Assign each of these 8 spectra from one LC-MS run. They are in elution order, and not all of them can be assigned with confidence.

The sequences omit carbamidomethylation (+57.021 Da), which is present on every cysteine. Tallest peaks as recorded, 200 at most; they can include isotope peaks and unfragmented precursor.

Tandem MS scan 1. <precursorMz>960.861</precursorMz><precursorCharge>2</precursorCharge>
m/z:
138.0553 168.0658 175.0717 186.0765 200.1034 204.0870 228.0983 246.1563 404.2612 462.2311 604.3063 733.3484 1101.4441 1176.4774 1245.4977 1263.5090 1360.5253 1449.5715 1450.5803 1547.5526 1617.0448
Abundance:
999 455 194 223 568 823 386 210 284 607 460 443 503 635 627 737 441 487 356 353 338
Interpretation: SSAQADSGSS(ph)DDEAASEAR (55%) / SSAQADSGS(ph)SDDEAASEAR (35%)
Fragment annotation (best match): 246.1563 is y2, 462.2311 is y4, 604.3063 is y6, 733.3484 is y7, 1547.5526 is y15, 175.0717 is b2, 1176.4774 is y12-H3PO4, 1263.5090 is y13-H3PO4, 1449.5715 is y15-H3PO4, 228.0983 is b3-H2O, 200.1034 is internal AQ, 1450.5803 is y15-H3PO4 iso1

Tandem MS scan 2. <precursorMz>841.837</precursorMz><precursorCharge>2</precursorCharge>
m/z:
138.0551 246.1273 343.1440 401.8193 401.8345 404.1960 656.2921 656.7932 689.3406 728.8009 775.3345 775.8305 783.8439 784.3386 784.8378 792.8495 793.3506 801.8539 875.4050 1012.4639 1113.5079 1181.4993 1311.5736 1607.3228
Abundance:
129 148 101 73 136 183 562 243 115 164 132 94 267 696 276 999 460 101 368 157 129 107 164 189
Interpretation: CLS(ph)ETHGEREPCK (99%)
Fragment annotation: 404.1960 is y3, 689.3406 is y5, 875.4050 is y7, 1012.4639 is y8, 1113.5079 is y9, 1311.5736 is y11-H3PO4, 656.2921 is y11-H3PO4(2+), 343.1440 is b3-H3PO4, 1181.4993 is b10-H3PO4, 246.1273 is a2, 792.8495 is p-H3PO4(2+), 656.7932 is y11-H3PO4(2+) iso1, 793.3506 is p-H3PO4(2+) iso1

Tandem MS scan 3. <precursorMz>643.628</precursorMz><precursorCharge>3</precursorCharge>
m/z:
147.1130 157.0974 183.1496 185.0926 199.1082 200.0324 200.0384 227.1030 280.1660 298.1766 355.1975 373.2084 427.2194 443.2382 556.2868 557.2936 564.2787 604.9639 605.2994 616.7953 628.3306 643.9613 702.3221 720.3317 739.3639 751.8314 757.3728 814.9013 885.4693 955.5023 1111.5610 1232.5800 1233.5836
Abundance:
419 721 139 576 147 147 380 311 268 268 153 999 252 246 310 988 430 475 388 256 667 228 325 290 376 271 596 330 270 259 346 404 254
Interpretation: SPLEHSS(ph)PEKEAPSPEK (85%) / SPLEHS(ph)SPEKEAPSPEK (15%)
Fragment annotation (best match): 147.1130 is y1, 373.2084 is y3, 557.2936 is y5, 628.3306 is y6, 757.3728 is y7, 885.4693 is y8, 443.2382 is y8(2+), 1111.5610 is y10, 556.2868 is y10(2+), 751.8314 is y13(2+), 185.0926 is b2, 298.1766 is b3, 427.2194 is b4, 564.2787 is b5, 355.1975 is y3-H2O, 739.3639 is y7-H2O, 280.1660 is b3-H2O, 720.3317 is b7-H3PO4, 157.0974 is a2, 199.1082 is internal PE-CO, 227.1030 is internal PE

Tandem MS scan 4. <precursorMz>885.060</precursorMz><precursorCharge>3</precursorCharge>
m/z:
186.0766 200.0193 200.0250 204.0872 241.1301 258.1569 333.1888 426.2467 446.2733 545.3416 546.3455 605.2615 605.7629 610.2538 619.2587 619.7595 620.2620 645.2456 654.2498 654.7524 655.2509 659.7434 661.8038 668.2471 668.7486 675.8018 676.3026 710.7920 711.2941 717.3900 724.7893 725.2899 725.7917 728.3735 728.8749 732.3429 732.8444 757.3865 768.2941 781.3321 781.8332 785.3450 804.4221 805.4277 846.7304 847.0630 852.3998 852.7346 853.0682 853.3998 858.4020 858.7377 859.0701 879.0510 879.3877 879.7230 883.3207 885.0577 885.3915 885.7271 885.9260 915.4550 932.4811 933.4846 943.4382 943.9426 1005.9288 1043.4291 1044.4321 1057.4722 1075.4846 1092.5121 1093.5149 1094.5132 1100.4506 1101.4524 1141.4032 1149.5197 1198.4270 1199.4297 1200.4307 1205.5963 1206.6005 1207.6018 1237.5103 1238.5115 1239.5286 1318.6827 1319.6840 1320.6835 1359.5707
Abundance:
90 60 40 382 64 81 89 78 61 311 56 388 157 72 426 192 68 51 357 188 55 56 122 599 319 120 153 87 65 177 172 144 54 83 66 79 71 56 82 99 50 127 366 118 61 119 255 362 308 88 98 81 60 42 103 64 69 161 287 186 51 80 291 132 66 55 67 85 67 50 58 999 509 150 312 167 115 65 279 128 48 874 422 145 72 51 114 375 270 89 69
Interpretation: TRS(ph)VEDDEEGHLICQSGDVLSAR (99%)
Fragment annotation: 333.1888 is y3, 446.2733 is y4, 545.3416 is y5, 717.3900 is y7, 804.4221 is y8, 932.4811 is y9, 1092.5121 is y10, 1205.5963 is y11, 1318.6827 is y12, 728.3735 is y13(2+), 943.4382 is y17(2+), 258.1569 is b2, 768.2941 is b6, 883.3207 is b7, 1141.4032 is b9, 1198.4270 is b10, 668.2471 is b11(2+), 724.7893 is b12(2+), 781.3321 is b13(2+), 915.4550 is y9-NH3, 1075.4846 is y10-NH3, 1149.5197 is y21-H3PO4(2+), 241.1301 is b2-NH3, 426.2467 is b4-H3PO4, 785.3450 is b7-H3PO4, 1043.4291 is b9-H3PO4, 1100.4506 is b10-H3PO4, 1237.5103 is b11-H3PO4, 619.2587 is b11-H3PO4(2+), 675.8018 is b12-H3PO4(2+), 732.3429 is b13-H3PO4(2+), 1005.9288 is b18-H3PO4(2+), 852.3998 is p-H3PO4(3+), 879.0510 is p-H2O(3+), 879.3877 is p-NH3(3+), 885.0577 is p(3+), 546.3455 is y5 iso1, 619.7595 is b11-H3PO4(2+) iso1, 620.2620 is b11-H3PO4(2+) iso2, 668.7486 is b11(2+) iso1, 676.3026 is b12-H3PO4(2+) iso1, 725.2899 is b12(2+) iso1, 725.7917 is b12(2+) iso2, 728.8749 is y13(2+) iso1, 732.8444 is b13-H3PO4(2+) iso1, 781.8332 is b13(2+) iso1, 805.4277 is y8 iso1, 852.7346 is p-H3PO4(3+) iso1, 853.0682 is p-H3PO4(3+) iso2, 853.3998 is p-H3PO4(3+) iso3, 879.7230 is p-NH3(3+) iso1, 885.3915 is p(3+) iso1, 885.7271 is p(3+) iso2, 933.4846 is y9 iso1, 943.9426 is y17(2+) iso1, 1044.4321 is b9-H3PO4 iso1, 1093.5149 is y10 iso1, 1094.5132 is y10 iso2, 1101.4524 is b10-H3PO4 iso1, 1199.4297 is b10 iso1, 1200.4307 is b10 iso2, 1206.6005 is y11 iso1, 1207.6018 is y11 iso2, 1238.5115 is b11-H3PO4 iso1, 1319.6840 is y12 iso1, 1320.6835 is y12 iso2

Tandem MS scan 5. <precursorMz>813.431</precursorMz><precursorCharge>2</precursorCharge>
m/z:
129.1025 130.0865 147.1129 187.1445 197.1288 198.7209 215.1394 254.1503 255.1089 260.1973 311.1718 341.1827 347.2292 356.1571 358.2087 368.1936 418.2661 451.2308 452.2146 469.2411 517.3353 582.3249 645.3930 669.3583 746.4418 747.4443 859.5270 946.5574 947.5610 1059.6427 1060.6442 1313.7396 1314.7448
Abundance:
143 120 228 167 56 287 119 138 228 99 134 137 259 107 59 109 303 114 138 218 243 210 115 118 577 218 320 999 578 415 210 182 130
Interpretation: LTGS(ph)QLSITQVASIK (95%)
Fragment annotation: 147.1129 is y1, 260.1973 is y2, 347.2292 is y3, 418.2661 is y4, 517.3353 is y5, 645.3930 is y6, 746.4418 is y7, 859.5270 is y8, 946.5574 is y9, 1059.6427 is y10, 215.1394 is b2, 129.1025 is y1-H2O, 130.0865 is y1-NH3, 1313.7396 is y13-H3PO4, 197.1288 is b2-H2O, 254.1503 is b3-H2O, 341.1827 is b4-H3PO4, 469.2411 is b5-H3PO4, 582.3249 is b6-H3PO4, 669.3583 is b7-H3PO4, 187.1445 is a2, 747.4443 is y7 iso1, 947.5610 is y9 iso1, 1060.6442 is y10 iso1, 1314.7448 is y13-H3PO4 iso1

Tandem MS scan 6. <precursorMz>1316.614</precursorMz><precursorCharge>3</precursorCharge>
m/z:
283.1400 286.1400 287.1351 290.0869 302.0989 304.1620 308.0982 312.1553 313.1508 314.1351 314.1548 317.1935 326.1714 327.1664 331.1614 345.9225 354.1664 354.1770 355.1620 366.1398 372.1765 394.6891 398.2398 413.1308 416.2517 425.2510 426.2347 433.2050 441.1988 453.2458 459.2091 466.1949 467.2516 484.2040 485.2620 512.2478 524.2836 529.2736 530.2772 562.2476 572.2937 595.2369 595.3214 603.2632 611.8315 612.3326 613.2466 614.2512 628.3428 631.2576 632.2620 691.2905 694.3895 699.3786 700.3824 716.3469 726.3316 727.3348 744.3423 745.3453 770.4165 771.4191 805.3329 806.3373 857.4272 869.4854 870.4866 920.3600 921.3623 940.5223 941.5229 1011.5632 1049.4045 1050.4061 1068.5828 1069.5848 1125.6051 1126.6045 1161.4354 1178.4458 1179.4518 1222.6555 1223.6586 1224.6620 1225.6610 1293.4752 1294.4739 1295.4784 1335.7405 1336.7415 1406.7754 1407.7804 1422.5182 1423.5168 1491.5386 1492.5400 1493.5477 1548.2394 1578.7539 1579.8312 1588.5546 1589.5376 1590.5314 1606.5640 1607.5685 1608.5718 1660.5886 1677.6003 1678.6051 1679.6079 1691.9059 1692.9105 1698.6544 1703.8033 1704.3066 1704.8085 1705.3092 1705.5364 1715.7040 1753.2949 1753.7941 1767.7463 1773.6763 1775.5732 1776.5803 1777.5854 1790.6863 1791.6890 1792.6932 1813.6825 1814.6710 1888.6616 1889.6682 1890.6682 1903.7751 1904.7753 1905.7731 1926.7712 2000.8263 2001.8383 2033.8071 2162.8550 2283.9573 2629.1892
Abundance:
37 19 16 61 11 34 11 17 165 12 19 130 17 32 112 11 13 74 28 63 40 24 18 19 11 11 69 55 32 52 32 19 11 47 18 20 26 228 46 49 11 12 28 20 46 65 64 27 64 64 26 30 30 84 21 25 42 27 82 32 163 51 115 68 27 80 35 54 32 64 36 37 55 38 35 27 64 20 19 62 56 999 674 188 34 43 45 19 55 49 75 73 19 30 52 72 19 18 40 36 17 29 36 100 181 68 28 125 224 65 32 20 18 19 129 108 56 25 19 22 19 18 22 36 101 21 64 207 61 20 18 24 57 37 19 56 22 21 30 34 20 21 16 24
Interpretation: TQTLPS(ph)ENSEESRVESTADDLGDALPGGAAVAAVPDAAR (30%) / TQTLPSENSEES(ph)RVESTADDLGDALPGGAAVAAVPDAAR (25%) / TQTLPSENS(ph)EESRVESTADDLGDALPGGAAVAAVPDAAR (25%) / TQTLPSENSEESRVES(ph)TADDLGDALPGGAAVAAVPDAAR (5%)
Fragment annotation (best match): 317.1935 is y3, 529.2736 is y5, 628.3428 is y6, 699.3786 is y7, 770.4165 is y8, 869.4854 is y9, 940.5223 is y10, 1011.5632 is y11, 1068.5828 is y12, 1125.6051 is y13, 1222.6555 is y14, 611.8315 is y14(2+), 1335.7405 is y15, 1406.7754 is y16, 1691.9059 is y19, 331.1614 is b3, 1767.7463 is b15, 512.2478 is y5-NH3, 1703.8033 is y35-H3PO4(2+), 313.1508 is b3-H2O, 314.1351 is b3-NH3, 426.2347 is b4-H2O, 283.1400 is internal PGGA, 286.1400 is internal DLG, 302.0989 is internal ADD, 312.1553 is internal VPD, 354.1770 is internal PGGAA, 355.1620 is internal PDAA, 453.2458 is internal PGGAAV, 314.1548 is b3-H2O iso1, 530.2772 is y5 iso1, 612.3326 is y14(2+) iso1, 700.3824 is y7 iso1, 771.4191 is y8 iso1, 870.4866 is y9 iso1, 941.5229 is y10 iso1, 1069.5848 is y12 iso1, 1126.6045 is y13 iso1, 1223.6586 is y14 iso1, 1224.6620 is y14 iso2, 1225.6610 is y14 iso3, 1336.7415 is y15 iso1, 1407.7804 is y16 iso1, 1692.9105 is y19 iso1

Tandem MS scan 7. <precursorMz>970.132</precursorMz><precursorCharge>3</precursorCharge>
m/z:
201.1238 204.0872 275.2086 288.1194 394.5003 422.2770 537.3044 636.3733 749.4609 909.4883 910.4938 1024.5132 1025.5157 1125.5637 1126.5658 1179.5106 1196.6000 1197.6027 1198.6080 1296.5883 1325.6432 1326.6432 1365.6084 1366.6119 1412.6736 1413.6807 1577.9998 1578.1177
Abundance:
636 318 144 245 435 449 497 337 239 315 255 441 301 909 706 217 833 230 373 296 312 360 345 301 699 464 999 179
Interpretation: DLNES(ph)PVKSFVSISEATDCLVDFKK (95%)
Fragment annotation: 275.2086 is y2, 422.2770 is y3, 537.3044 is y4, 636.3733 is y5, 749.4609 is y6, 909.4883 is y7, 1024.5132 is y8, 1125.5637 is y9, 1196.6000 is y10, 1325.6432 is y11, 1412.6736 is y12, 1296.5883 is b11, 1179.5106 is b10-H2O, 1198.6080 is b11-H3PO4, 1365.6084 is b12-H2O, 201.1238 is a2, 288.1194 is internal SEA, 910.4938 is y7 iso1, 1025.5157 is y8 iso1, 1126.5658 is y9 iso1, 1197.6027 is y10 iso1, 1326.6432 is y11 iso1, 1366.6119 is b12-H2O iso1, 1413.6807 is y12 iso1

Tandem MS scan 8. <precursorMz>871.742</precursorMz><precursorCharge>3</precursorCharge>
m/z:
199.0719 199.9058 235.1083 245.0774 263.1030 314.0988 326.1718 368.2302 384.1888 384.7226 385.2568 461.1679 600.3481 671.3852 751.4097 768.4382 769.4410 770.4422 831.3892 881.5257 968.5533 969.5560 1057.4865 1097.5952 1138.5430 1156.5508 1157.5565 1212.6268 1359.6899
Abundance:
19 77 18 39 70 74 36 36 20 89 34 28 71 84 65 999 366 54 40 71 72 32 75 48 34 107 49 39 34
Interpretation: VTFGEDLS(ph)PEVFDESLPANTPLR (90%) / VT(ph)FGEDLSPEVFDESLPANTPLR (5%)
Fragment annotation (best match): 385.2568 is y3, 600.3481 is y5, 671.3852 is y6, 768.4382 is y7, 384.7226 is y7(2+), 881.5257 is y8, 968.5533 is y9, 1097.5952 is y10, 1212.6268 is y11, 1359.6899 is y12, 368.2302 is y3-NH3, 751.4097 is y7-NH3, 831.3892 is b8-H3PO4, 1057.4865 is b10-H3PO4, 1156.5508 is b11-H3PO4, 235.1083 is internal FD-CO, 245.0774 is internal ED, 263.1030 is internal FD, 326.1718 is internal PEV, 384.1888 is internal PANT, 769.4410 is y7 iso1, 770.4422 is y7 iso2, 969.5560 is y9 iso1, 1157.5565 is b11-H3PO4 iso1

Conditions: Origin (species): Homo sapiens. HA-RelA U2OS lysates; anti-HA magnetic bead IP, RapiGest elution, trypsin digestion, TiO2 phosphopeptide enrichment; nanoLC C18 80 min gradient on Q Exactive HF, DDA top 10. Sample conditions: strain: U2OS; material: cells; genotype: stable HA-RelA expression; treatment: etoposide; dose: 50 µM; time: 120 min; medium: DMEM with 10% FBS; extract: anti-HA RelA immunoprecipitation, TiO2 phosphopeptide enrichment. Peptides were generated by digestion with trypsin. Acquisition details: instrument Q Exactive HF, fragmentation HCD.